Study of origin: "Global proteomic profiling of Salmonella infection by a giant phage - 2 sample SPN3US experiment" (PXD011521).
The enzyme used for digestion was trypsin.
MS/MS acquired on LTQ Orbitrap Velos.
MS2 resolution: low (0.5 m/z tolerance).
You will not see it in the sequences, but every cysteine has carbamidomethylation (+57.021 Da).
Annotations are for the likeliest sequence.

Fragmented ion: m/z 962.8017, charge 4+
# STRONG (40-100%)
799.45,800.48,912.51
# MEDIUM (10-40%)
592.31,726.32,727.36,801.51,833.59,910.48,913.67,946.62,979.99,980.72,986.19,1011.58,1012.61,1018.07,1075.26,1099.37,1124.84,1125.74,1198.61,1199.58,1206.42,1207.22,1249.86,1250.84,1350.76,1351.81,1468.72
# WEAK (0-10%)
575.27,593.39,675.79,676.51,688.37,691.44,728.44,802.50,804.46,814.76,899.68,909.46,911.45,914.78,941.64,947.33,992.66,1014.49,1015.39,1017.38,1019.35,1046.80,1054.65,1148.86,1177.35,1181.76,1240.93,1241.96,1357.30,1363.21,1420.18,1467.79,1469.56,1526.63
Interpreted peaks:
ion	m/z
y7	799.45
y8 +L	912.51
y9 +V	1011.58
b5	575.27
b6 +L	688.37
b20^2+	1046.80
b23^2+ +GVY	1206.42
b26^2+ +SPE	1363.21
b28^2+ +LV	1468.72
b21^2+ or y20-H2O^2+	1075.26
y23^2+ or b24^2+	1249.86
y12 or b13	1350.76
y7 isotope	800.48
y8 isotope	913.67
y9 isotope	1012.61
Assignment: TLFNVLGPLINPAHPPLALIGVYSPELVLPIAETLR (highly likely, 90%)
PTMs: none
Monoisotopic mass: 3847.2016 Da
Mass error: -6.2 ppm
Explained intensity: 41%
Bonds covered: 8 of 35
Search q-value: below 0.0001
Measured neutral mass: 3847.178 Da
Order not fixed by the main ion series: T1-V5, G7-I20, G21-Y23, S24-E26, P30-R36